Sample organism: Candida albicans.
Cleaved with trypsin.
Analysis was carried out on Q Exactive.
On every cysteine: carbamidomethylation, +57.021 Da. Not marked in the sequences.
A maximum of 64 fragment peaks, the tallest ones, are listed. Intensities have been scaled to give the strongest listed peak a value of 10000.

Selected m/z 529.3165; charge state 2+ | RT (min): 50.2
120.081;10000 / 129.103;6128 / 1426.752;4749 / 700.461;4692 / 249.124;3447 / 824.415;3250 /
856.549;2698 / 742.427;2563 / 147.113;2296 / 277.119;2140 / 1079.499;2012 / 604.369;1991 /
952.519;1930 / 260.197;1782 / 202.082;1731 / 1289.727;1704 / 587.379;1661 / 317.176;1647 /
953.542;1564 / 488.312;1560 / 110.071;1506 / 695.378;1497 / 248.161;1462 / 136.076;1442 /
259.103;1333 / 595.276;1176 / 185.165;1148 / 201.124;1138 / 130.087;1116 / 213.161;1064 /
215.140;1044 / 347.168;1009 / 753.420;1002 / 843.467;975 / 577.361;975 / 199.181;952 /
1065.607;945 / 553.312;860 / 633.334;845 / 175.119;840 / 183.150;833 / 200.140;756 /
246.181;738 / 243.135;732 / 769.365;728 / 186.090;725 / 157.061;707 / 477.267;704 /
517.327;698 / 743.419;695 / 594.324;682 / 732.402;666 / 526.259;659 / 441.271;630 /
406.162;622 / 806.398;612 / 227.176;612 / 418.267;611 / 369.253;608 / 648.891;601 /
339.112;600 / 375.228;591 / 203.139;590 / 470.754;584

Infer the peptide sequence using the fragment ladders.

The neutral mass calculated from the precursor m/z 529.3165 and charge 2+ is 1056.618 Da.

y-ion ladder, read starting at the C-terminus, from H2O plus a proton (19.018):
y1 147.113: +128.095 = K
y2 260.197: +113.084 = L/I
y3 375.228: +115.031 = D
y4 488.312: +113.084 = L/I
y5 587.379: +99.067 = V
y6 700.461: +113.082 = L/I
y? 856.549: +156.088 = possibly R, or G + V (order not shown)
Beyond the last y ion, up to the whole peptide (MH+): 201.08 = possibly N + S (order not shown)

b ladder (N-terminus first), start = proton (1.007):
b2 202.082: +201.075 = possibly N + S (order not shown)
b3 259.103: +57.021 = G

The complement of y 700.461 lies 99.07 from b 259.103: V

That gives [gap 201.075]GVLVLDLK; these steps do not settle the rest. Mass does not tell L from I, so L stands for either.

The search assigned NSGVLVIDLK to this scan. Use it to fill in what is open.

NS accounts for the 201.075 gap (calc. 201.075).
The whole peptide comes to 1056.618 Da, against 1056.618 measured.

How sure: 0.99
Identified fragments: {"129.103": "y1-H2O", "130.087": "y1-NH3", "147.113": "y1", "202.082": "b2", "259.103": "b3", "260.197": "y2", "375.228": "y3", "488.312": "y4", "587.379": "y5", "700.461": "y6", "856.549": "y8"}